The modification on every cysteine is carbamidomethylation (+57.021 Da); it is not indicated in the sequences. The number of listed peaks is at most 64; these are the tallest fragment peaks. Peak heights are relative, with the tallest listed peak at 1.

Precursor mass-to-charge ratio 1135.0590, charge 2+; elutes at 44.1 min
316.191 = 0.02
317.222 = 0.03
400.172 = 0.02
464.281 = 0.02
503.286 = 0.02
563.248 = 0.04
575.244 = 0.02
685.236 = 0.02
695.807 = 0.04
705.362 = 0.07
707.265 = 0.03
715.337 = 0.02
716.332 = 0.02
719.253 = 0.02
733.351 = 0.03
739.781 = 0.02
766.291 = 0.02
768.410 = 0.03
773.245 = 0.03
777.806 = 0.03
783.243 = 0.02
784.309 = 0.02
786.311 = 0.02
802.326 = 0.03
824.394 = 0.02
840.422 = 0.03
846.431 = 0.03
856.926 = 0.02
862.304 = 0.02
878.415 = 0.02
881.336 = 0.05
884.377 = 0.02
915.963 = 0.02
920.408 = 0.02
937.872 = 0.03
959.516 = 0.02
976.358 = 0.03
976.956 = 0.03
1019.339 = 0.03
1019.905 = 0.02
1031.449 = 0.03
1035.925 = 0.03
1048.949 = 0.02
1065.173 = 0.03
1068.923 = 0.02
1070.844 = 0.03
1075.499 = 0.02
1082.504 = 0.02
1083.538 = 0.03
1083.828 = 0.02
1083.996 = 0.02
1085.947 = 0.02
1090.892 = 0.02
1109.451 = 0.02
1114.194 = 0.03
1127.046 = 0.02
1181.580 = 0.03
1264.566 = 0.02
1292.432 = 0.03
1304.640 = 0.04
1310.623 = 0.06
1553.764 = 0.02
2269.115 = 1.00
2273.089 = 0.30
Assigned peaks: y3 at 317.22; y4 at 464.28; b5 at 563.25; a7 at 705.36; b7-H2O at 715.34; b7-NH3 at 716.33; b7 at 733.35; b8 at 846.43; b9 at 959.52; y9 at 1082.50; y10 at 1181.58; y11 at 1310.62; p at 2269.12
Match: IDGNYGIILEVNCQTDFVAK (90%)
Modifications: only the fixed ones | Precursor error: -2.7 ppm | Protein match: Elongation factor Ts (tsf, P0A6P3) | Position in protein: 66-85 | Order taken from the database: I1-Y5, G6-I7, N12-D16, V18-K20

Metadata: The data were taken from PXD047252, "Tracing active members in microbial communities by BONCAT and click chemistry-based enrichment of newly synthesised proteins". The study's record names Saccharomyces cerevisiae and Escherichia coli str. K-12 substr. W3110. Sample details: extract: newly synthesised protein eluate (amino acid-blocked streptavidin beads). The peptides result from digestion with trypsin. Measured on Bruker Daltonics timsTOF series.